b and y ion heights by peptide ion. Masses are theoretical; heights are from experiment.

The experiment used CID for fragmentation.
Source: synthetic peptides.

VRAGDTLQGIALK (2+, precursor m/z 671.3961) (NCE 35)
{256.177, 7} b2,
{260.197, 16} y2,
{315.203, 1} y6 2+,
{327.214, 6} b3,
{331.234, 30} y3,
{357.201, 1} b7 2+,
{371.745, 1} y7 2+,
{384.235, 2} b4,
{421.230, 1} b8 2+,
{422.269, 1} y8 2+,
{444.318, 5} y4,
{449.741, 8} b9 2+,
{499.262, 96} b5,
{501.340, 21} y5,
{506.283, 20} b10 2+,
{508.293, 1} y10 2+,
{541.801, 19} b11 2+,
{598.343, 17} b12 2+,
{600.310, 9} b6,
{621.862, 2} y12 2+,
{629.398, 12} y6,
{713.394, 11} b7,
{742.482, 5} y7,
{841.453, 39} b8,
{843.530, 82} y8,
{898.474, 37} b9,
{958.557, 1} y9,
{1011.558, 67} b10,
{1015.578, 3} y10,
{1082.595, 100} b11,
{1086.615, 25} y11,
{1195.679, 78} b12

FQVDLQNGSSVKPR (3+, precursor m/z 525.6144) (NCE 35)
{175.119, 1} y1,
{250.171, 1} y4 2+,
{272.172, 1} y2,
{276.134, 13} b2,
{293.687, 1} y5 2+,
{337.203, 1} y6 2+,
{365.714, 1} y7 2+,
{375.203, 3} b3,
{400.267, 1} y3,
{422.735, 2} y8 2+,
{486.765, 3} y9 2+,
{490.230, 1} b4,
{499.335, 1} y4,
{543.307, 6} y10 2+,
{586.367, 1} y5,
{600.820, 28} y11 2+,
{603.314, 1} b5,
{650.354, 100} y12 2+,
{652.336, 1} b12 2+,
{673.399, 1} y6,
{700.862, 1} b13 2+,
{714.384, 3} y13 2+,
{730.421, 1} y7,
{731.372, 1} b6,
{844.464, 1} y8,
{845.415, 1} b7,
{902.437, 1} b8,
{972.522, 1} y9,
{989.469, 1} b9,
{1076.501, 1} b10,
{1175.569, 1} b11,
{1200.633, 1} y11,
{1299.702, 1} y12

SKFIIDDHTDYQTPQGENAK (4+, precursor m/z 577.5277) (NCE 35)
{182.105, 1} b3 2+,
{216.134, 4} b2,
{218.150, 1} y2,
{231.121, 1} y4 2+,
{295.189, 1} b5 2+,
{323.661, 2} y6 2+,
{332.193, 3} y3,
{353.182, 5} b9 3+,
{363.203, 6} b3,
{372.188, 100} y7 2+,
{391.524, 1} b10 3+,
{410.216, 1} b7 2+,
{422.712, 9} y8 2+,
{445.879, 4} b11 3+,
{461.235, 2} y4,
{476.287, 2} b4,
{478.745, 3} b8 2+,
{486.741, 2} y9 2+,
{488.565, 11} b12 3+,
{518.257, 21} y5,
{522.247, 49} b13 3+,
{529.269, 31} b9 2+,
{535.238, 6} y14 3+,
{586.783, 5} b10 2+,
{589.371, 1} b5,
{597.285, 3} b15 3+,
{611.275, 1} y16 3+,
{616.292, 2} b16 3+,
{625.786, 2} y11 2+,
{646.315, 8} y6,
{648.969, 1} y17 3+,
{659.306, 2} b17 3+,
{668.314, 9} b11 2+,
{697.320, 1} b18 3+,
{697.992, 2} y18 3+,
{704.398, 9} b6,
{732.344, 40} b12 2+,
{740.690, 3} y19 3+,
{743.368, 41} y7,
{782.868, 89} b13 2+,
{802.353, 2} y14 2+,
{819.425, 1} b7,
{831.394, 2} b14 2+,
{844.416, 3} y8,
{859.866, 1} y15 2+,
{895.423, 1} b15 2+,
{916.408, 1} y16 2+,
{956.484, 1} b8,
{972.474, 1} y9,
{988.455, 1} b17 2+,
{1045.477, 1} b18 2+,
{1057.531, 1} b9,
{1172.558, 1} b10,
{1250.565, 1} y11,
{1335.622, 1} b11

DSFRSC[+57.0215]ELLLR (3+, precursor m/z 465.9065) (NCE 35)
{175.119, 10} y1,
{201.147, 1} y3 2+,
{203.066, 9} b2,
{253.622, 2} b4 2+,
{257.689, 5} y4 2+,
{288.203, 21} y2,
{297.138, 1} b5 2+,
{322.211, 2} y5 2+,
{350.135, 1} b3,
{377.153, 8} b6 2+,
{401.287, 46} y3,
{402.226, 12} y6 2+,
{441.674, 17} b7 2+,
{445.742, 5} y7 2+,
{498.216, 34} b8 2+,
{506.236, 3} b4,
{514.371, 29} y4,
{523.792, 13} y8 2+,
{554.758, 9} b9 2+,
{593.268, 2} b5,
{597.327, 100} y9 2+,
{611.300, 2} b10 2+,
{640.843, 3} y10 2+,
{643.414, 12} y5,
{753.298, 2} b6,
{803.444, 1} y6,
{882.341, 7} b7,
{890.476, 1} y7,
{995.425, 2} b8,
{1108.509, 1} b9

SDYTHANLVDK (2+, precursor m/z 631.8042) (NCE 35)
{203.066, 1} b2,
{262.140, 15} y2,
{330.190, 1} y6 2+,
{338.140, 1} b6 2+,
{361.208, 6} y3,
{366.130, 3} b3,
{395.162, 1} b7 2+,
{398.719, 18} y7 2+,
{449.243, 19} y8 2+,
{451.704, 1} b8 2+,
{467.177, 7} b4,
{474.292, 6} y4,
{501.238, 1} b9 2+,
{530.775, 82} y9 2+,
{588.288, 24} y10 2+,
{588.335, 24} y5,
{604.236, 13} b5,
{659.372, 37} y6,
{675.273, 14} b6,
{789.316, 4} b7,
{796.431, 100} y7,
{897.479, 23} y8,
{902.400, 16} b8,
{1001.469, 28} b9,
{1060.542, 6} y9,
{1116.496, 23} b10,
{1175.569, 1} y10

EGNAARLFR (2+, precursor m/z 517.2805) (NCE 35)
{175.119, 9} y1,
{187.071, 1} b2,
{296.190, 1} y4 2+,
{300.148, 1} b6 2+,
{301.114, 2} b3,
{322.187, 7} y2,
{331.708, 2} y5 2+,
{367.227, 4} y6 2+,
{372.151, 1} b4,
{424.248, 3} y7 2+,
{430.225, 1} b8 2+,
{435.271, 13} y3,
{443.188, 1} b5,
{452.759, 100} y8 2+,
{591.373, 1} y4,
{599.290, 3} b6,
{662.410, 1} y5,
{712.374, 3} b7,
{733.447, 1} y6,
{847.490, 1} y7,
{859.442, 19} b8,
{904.511, 1} y8

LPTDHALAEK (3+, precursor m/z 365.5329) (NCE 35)
{138.581, 1} y2 2+,
{147.113, 2} y1,
{174.100, 1} y3 2+,
{211.144, 2} b2,
{230.642, 1} y4 2+,
{266.160, 3} y5 2+,
{276.155, 1} y2,
{282.642, 3} b5 2+,
{312.192, 1} b3,
{318.161, 2} b6 2+,
{334.690, 2} y6 2+,
{347.193, 3} y3,
{374.703, 1} b7 2+,
{392.203, 1} y7 2+,
{410.222, 1} b8 2+,
{427.219, 1} b4,
{442.727, 26} y8 2+,
{460.277, 4} y4,
{474.743, 2} b9 2+,
{491.254, 100} y9 2+,
{531.314, 2} y5,
{564.278, 1} b5,
{635.315, 1} b6,
{668.373, 1} y6,
{748.399, 1} b7,
{783.400, 1} y7,
{819.436, 1} b8,
{884.447, 1} y8

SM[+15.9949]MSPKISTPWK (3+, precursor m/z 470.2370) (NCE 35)
{147.113, 1} y1,
{167.100, 1} y2 2+,
{215.626, 1} y3 2+,
{235.075, 12} b2,
{266.150, 1} y4 2+,
{309.666, 1} y5 2+,
{333.192, 1} y2,
{339.651, 2} b6 2+,
{366.115, 5} b3,
{366.208, 5} y6 2+,
{396.193, 2} b7 2+,
{430.245, 9} y3,
{430.255, 9} y7 2+,
{439.709, 2} b8 2+,
{453.147, 5} b4,
{478.782, 6} y8 2+,
{490.233, 1} b9 2+,
{522.298, 14} y9 2+,
{531.293, 4} y4,
{538.759, 1} b10 2+,
{550.200, 1} b5,
{587.818, 100} y10 2+,
{618.325, 12} y5,
{631.799, 1} b11 2+,
{661.336, 11} y11 2+,
{678.295, 5} b6,
{731.409, 6} y6,
{791.379, 1} b7,
{859.504, 1} y7,
{878.411, 1} b8,
{956.556, 1} y8,
{979.459, 1} b9,
{1043.588, 1} y9,
{1174.629, 1} y10

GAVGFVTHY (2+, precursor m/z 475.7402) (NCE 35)
{182.081, 20} y1,
{228.134, 20} b3,
{260.132, 1} y4 2+,
{285.156, 16} b4,
{319.140, 11} y2,
{333.666, 1} y5 2+,
{362.177, 1} y6 2+,
{385.203, 11} b8 2+,
{411.711, 100} y7 2+,
{420.188, 30} y3,
{432.224, 39} b5,
{447.229, 6} y8 2+,
{519.256, 52} y4,
{531.293, 24} b6,
{632.340, 12} b7,
{666.325, 31} y5,
{723.346, 89} y6,
{769.399, 44} b8,
{822.414, 14} y7

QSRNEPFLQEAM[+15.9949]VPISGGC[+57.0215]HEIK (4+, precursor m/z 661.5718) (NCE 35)
{216.098, 1} b2,
{229.448, 1} y5 3+,
{260.197, 3} y2,
{296.473, 1} y8 3+,
{308.146, 1} b5 2+,
{356.672, 5} b6 2+,
{366.518, 1} y10 3+,
{372.179, 4} y6 2+,
{372.199, 4} b3,
{389.239, 1} y3,
{399.541, 4} y11 3+,
{400.690, 3} y7 2+,
{430.206, 14} b7 2+,
{444.206, 10} y8 2+,
{448.553, 2} y12 3+,
{472.232, 12} y13 3+,
{486.242, 7} b4,
{486.749, 62} b8 2+,
{515.246, 6} y14 3+,
{526.298, 1} y4,
{549.274, 52} y10 2+,
{550.778, 32} b9 2+,
{557.932, 24} y15 3+,
{598.808, 30} y11 2+,
{615.284, 74} b5,
{615.299, 74} b10 2+,
{644.650, 49} y17 3+,
{650.818, 28} b11 2+,
{672.326, 26} y12 2+,
{677.001, 11} y18 3+,
{686.329, 5} y5,
{707.844, 91} y13 2+,
{712.337, 3} b6,
{720.015, 3} y19 3+,
{724.335, 9} b12 2+,
{743.350, 4} y6,
{752.349, 4} b20 3+,
{772.366, 100} y14 2+,
{773.870, 46} b13 2+,
{795.363, 4} b21 3+,
{800.372, 14} y7,
{810.063, 5} y21 3+,
{822.396, 3} b14 2+,
{833.058, 12} b22 3+,
{836.395, 100} y15 2+,
{839.074, 4} y22 3+,
{859.406, 28} b7,
{878.938, 8} b15 2+,
{887.404, 21} y8,
{892.937, 33} y16 2+,
{922.454, 1} b16 2+,
{950.965, 2} b17 2+,
{966.471, 6} y17 2+,
{972.490, 16} b8,
{1000.488, 3} y9,
{1014.998, 4} y18 2+,
{1059.491, 1} b19 2+,
{1079.519, 1} y19 2+,
{1097.541, 13} y10,
{1100.548, 5} b9,
{1196.609, 4} y11,
{1229.591, 1} b10,
{1343.645, 1} y12,
{1414.682, 1} y13

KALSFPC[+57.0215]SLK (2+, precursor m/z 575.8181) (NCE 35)
{200.139, 6} b2,
{260.197, 6} y2,
{274.166, 1} b5 2+,
{302.660, 1} y5 2+,
{313.223, 8} b3,
{322.692, 1} b6 2+,
{347.229, 6} y3,
{376.194, 1} y6 2+,
{400.255, 8} b4,
{419.710, 1} y7 2+,
{446.223, 1} b8 2+,
{476.252, 3} y8 2+,
{502.765, 3} b9 2+,
{507.260, 3} y4,
{511.771, 2} y9 2+,
{547.324, 28} b5,
{604.312, 68} y5,
{644.377, 1} b6,
{751.381, 33} y6,
{804.407, 4} b7,
{838.413, 77} y7,
{891.439, 8} b8,
{951.497, 87} y8,
{1004.523, 24} b9,
{1022.534, 100} y9

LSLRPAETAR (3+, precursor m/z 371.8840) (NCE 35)
{174.106, 1} y3 2+,
{175.119, 1} y1,
{201.123, 10} b2,
{235.658, 1} b4 2+,
{238.627, 1} y4 2+,
{246.156, 1} y2,
{274.145, 1} y5 2+,
{284.184, 1} b5 2+,
{314.207, 1} b3,
{319.703, 1} b6 2+,
{322.672, 1} y6 2+,
{347.204, 2} y3,
{384.224, 2} b7 2+,
{400.722, 6} y7 2+,
{434.748, 1} b8 2+,
{457.264, 100} y8 2+,
{470.267, 1} b9 2+,
{470.309, 1} b4,
{476.246, 1} y4,
{500.780, 82} y9 2+,
{547.283, 1} y5,
{567.361, 1} b5,
{638.398, 1} b6,
{644.336, 1} y6,
{767.441, 1} b7,
{868.489, 1} b8

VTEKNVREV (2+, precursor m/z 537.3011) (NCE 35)
{201.123, 5} b2,
{247.129, 1} y2,
{330.166, 1} b3,
{372.722, 10} y6 2+,
{403.230, 11} y3,
{414.240, 9} b7 2+,
{437.243, 18} y7 2+,
{458.261, 5} b4,
{478.762, 35} b8 2+,
{487.767, 100} y8 2+,
{502.298, 10} y4,
{572.304, 3} b5,
{616.341, 54} y5,
{671.372, 2} b6,
{744.436, 21} y6,
{827.473, 2} b7,
{873.479, 20} y7,
{956.516, 1} b8,
{974.527, 1} y8